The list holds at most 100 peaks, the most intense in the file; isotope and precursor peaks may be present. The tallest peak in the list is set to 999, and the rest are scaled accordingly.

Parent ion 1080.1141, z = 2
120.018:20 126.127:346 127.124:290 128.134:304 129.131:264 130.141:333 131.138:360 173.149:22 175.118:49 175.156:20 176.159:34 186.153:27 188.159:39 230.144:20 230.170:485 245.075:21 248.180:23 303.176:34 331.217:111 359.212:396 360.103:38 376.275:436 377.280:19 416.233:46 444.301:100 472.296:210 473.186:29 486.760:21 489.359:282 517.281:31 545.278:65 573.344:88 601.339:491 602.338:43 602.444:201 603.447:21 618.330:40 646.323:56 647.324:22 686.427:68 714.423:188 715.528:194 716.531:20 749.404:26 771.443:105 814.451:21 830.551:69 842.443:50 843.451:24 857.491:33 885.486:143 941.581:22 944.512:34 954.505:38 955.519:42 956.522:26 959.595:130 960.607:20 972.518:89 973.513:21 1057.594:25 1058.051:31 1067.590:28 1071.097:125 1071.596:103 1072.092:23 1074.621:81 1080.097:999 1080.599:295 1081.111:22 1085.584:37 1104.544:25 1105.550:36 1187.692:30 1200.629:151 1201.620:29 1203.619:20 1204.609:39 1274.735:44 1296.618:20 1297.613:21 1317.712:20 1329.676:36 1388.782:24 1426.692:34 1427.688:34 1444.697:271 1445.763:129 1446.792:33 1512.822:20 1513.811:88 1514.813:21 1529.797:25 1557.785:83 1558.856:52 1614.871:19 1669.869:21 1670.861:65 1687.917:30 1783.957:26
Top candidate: [+229.1629]-EIELGNSLDEDIILK[+229.1629]
ID confidence: 99%
Other contenders: -
Molecular formula: C90[13C]8H165N19[15N]2O32
Monoisotopic mass: 2158.2139 Da
Cleavages seen: 14 of 14
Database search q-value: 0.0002
Source protein: Protein 4.1 (Epb41, P48193)
Location: 117-131
Fragment matches: y1 (376.275) | y2 (489.359) | y3 (602.444) | y4 (715.528) | y5 (830.551) | y6 (959.595) | y7 (1074.621) | y9 (1274.735) | y10 (1388.782) | y13 (1687.917) | b1 (359.212) | b2 (472.296) | b3 (601.339) | b4 (714.423) | b5 (771.443) | b6 (885.486) | b7 (972.518) | b9 (1200.629) | b10 (1329.676) | b11 (1444.697) | b12 (1557.785) | b13 (1670.861) | b14 (1783.957) | y6-H2O (941.581) | y7-NH3 (1057.594) | b7-H2O (954.505) | b8-H2O (1067.590) | b11-H2O (1426.692) | a1 (331.217) | a2 (444.301) | a3 (573.344) | a4 (686.427) | a6 (857.491) | a12 (1529.797) | int. DE (245.075) | int. DED (360.103) | int. LDED (473.186) | whole tag (230.170) | reporter ion (126.127) | reporter ion (127.124) | reporter ion (128.134) | reporter ion (129.131) | reporter ion (130.141) | reporter ion (131.138) | y1+i (377.280) | b3+i (602.338) | y3+i (603.447) | y4+i (716.531) | y6+i (960.607) | b7+i (973.513) | b11-H2O+i (1427.688)

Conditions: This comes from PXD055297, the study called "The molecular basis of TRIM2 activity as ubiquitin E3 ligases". Species in the dataset: Homo sapiens and Mus musculus. Experimental condition: method: TMT isobaric labelling, high pH reversed-phase fractionation, nanoLC-MS/MS DDA; fraction: fraction 10. Protease: trypsin. Ions fragmented via HCD.